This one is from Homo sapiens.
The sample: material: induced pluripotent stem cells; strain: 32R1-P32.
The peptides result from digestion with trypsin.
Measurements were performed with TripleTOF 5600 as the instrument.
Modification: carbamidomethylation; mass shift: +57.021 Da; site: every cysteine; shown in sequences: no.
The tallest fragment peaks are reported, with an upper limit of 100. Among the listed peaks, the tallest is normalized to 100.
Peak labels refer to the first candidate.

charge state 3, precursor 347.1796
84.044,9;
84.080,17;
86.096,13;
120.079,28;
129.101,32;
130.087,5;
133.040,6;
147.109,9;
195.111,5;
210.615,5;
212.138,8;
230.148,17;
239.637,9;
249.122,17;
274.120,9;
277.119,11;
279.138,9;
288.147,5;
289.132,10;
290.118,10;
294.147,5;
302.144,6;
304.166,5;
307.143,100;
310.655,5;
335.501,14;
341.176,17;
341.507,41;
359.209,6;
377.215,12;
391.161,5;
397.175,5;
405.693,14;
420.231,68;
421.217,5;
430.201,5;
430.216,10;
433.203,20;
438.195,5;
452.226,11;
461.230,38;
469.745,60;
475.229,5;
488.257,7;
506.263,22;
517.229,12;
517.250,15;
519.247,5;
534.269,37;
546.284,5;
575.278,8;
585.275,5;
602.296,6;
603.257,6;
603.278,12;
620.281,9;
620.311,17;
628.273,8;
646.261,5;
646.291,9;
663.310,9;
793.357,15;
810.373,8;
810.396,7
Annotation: y2 (307.143), y3 (420.231), y3++ (210.615), y4 (534.269), y5 (663.310), y6 (810.373), y6++ (405.693), y7++ (469.745), b2 (230.148), b3 (377.215), b4 (506.263), b5 (620.311), b5++ (310.655), y1-H2O (129.101), y1-NH3 (130.087), y2-H2O (289.132), y2-NH3 (290.118), y4-NH3 (517.250), y5-NH3 (646.291), y6-NH3 (793.357), y6-NH3++ (397.175), y7-NH3++ (461.230), b2-H2O (212.138), b3-H2O (359.209), b4-H2O (488.257), b5-H2O (602.296), b5-NH3 (603.278), b5-NH3++ (302.144), parent-H2O+++ (341.176), parent-NH3+++ (341.507), FE-CO internal (249.122), LC internal (274.120), FE internal (277.119), FEN internal (391.161), immonium E-H2O (84.044), immonium K-NH3 (84.080), immonium L/I (86.096), immonium F (120.079)
Sequence: TKFENLCK (99%)
Mods: only the fixed ones; Molecular formula: C45H74N12O14S; Monoisotopic mass: 1038.5168 Da; Precursor error: +0.1 ppm; Bond coverage: 6 of 7; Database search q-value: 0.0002; Precursor neutral mass: 1038.517 Da; Order taken from the database: C7-K8